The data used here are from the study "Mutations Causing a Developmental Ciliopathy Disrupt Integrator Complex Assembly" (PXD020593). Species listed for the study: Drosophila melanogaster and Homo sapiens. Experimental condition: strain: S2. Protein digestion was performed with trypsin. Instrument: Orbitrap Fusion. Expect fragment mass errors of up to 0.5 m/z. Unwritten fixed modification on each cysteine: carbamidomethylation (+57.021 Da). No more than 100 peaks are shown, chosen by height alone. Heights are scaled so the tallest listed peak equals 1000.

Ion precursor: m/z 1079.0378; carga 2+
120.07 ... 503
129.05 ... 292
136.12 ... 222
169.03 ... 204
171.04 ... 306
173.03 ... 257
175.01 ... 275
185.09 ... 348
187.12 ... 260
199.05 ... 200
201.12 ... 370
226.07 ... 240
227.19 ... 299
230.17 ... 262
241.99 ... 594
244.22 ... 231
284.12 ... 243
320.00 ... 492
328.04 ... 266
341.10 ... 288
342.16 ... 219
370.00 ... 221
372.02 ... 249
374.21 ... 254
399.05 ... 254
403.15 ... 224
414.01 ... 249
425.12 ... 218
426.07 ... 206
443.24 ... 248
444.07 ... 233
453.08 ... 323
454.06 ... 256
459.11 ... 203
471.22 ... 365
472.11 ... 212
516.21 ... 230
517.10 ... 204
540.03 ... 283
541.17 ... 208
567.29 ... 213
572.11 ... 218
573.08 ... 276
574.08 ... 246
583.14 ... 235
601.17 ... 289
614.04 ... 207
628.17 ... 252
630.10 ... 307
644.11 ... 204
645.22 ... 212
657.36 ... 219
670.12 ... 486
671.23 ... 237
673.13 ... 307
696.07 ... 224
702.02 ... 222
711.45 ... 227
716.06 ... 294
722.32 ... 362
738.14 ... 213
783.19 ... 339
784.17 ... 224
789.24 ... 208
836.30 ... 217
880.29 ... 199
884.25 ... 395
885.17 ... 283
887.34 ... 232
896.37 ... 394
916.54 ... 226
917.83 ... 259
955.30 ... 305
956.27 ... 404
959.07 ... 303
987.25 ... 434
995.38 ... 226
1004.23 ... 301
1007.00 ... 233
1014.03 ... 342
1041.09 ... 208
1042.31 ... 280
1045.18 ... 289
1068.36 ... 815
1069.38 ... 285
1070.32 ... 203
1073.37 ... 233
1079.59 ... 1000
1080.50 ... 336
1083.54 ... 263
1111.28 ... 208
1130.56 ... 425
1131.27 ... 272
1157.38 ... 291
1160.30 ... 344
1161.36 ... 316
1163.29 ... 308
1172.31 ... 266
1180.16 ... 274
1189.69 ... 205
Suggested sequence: TVGNVFATDAILATIM(+15.99)CSTR
Estimated confidence: high
Mods: oxidation on M16
Elemental formula: C91H153N25O31S2
Calculated mass: 2156.0606 Da
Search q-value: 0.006
From protein: Eukaryotic translation initiation factor 3 subunit D-1 (eIF3d1, Q9VCK0)
Protein positions: 247-266
Taxon: Drosophila melanogaster
Order not fixed by the main ion series: T1-V2, G3-N4, F6-I11, M16-T19
What each peak is: 175.01 y1+ | 670.12 y5+ | 783.19 y6+ | 884.25 y7+ | 955.30 y8+ | 1068.36 y9+ | 201.12 b2+ | 372.02 b4+ | 471.22 b5+ | 453.08 b5-H2O+ | 601.17 b6-NH3+ | 887.34 b9-H2O+ | 173.03 a2+ | 120.07 imm F | 784.17 y6+ isotope | 885.17 y7+ isotope | 1069.38 y9+ isotope